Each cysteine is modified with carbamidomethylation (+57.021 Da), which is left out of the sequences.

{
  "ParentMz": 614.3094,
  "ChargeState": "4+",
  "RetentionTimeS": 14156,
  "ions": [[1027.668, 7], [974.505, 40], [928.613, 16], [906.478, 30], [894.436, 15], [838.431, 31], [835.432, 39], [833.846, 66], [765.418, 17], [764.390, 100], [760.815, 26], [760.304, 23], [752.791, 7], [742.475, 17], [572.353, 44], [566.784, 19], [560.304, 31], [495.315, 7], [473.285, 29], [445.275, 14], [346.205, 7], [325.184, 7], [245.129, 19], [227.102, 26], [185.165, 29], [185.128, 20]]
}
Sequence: ALFEAYQALIDSPEAAGFDVAQK (probable)
Mods: none | Theoretical neutral mass: 2453.2115 Da | Share of listed intensity explained: 44% | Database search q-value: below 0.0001 | Protein's organism: Pseudomonas putida | Neutral mass: 2453.208 Da | Residues whose order the peaks leave open: A1-L2, F3-A8, L9-S12, P13-E14, G17-F18, A21-K23
Explained peaks: y7 (764.390), y8 (835.432), y5 (560.304), y9 (906.478), int PE (227.102), b2 (185.128), y11²⁺ (566.784), b8 (894.436), y4 (445.275), y3 (346.205)

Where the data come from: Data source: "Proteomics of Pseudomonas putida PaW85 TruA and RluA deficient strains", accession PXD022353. Origin (species): Pseudomonas putida KT2440. Enzymatic digestion was performed using trypsin. Tandem mass spectra were obtained on LTQ Orbitrap XL.